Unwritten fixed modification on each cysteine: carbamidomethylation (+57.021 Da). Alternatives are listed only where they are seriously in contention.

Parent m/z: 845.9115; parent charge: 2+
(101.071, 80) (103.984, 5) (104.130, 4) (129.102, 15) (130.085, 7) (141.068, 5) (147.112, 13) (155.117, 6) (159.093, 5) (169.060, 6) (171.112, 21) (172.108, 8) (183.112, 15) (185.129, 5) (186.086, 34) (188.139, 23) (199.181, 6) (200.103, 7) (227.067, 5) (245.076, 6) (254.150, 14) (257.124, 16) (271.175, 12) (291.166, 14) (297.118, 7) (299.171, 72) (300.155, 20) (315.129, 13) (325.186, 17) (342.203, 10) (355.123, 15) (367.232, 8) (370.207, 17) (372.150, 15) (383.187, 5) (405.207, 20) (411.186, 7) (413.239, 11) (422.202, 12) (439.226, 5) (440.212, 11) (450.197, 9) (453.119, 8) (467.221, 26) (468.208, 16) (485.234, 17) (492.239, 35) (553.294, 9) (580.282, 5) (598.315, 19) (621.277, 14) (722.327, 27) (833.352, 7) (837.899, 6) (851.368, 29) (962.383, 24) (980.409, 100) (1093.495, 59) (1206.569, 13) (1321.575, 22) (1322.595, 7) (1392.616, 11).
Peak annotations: none
Peptide call: unknown

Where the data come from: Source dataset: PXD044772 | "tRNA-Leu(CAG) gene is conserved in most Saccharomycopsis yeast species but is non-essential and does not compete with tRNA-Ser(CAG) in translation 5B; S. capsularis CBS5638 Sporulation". The biological source of the sample is Saccharomycopsis capsularis. For digestion, trypsin was used. Run on Q Exactive. Note that fragments of known charge are reported as if singly charged.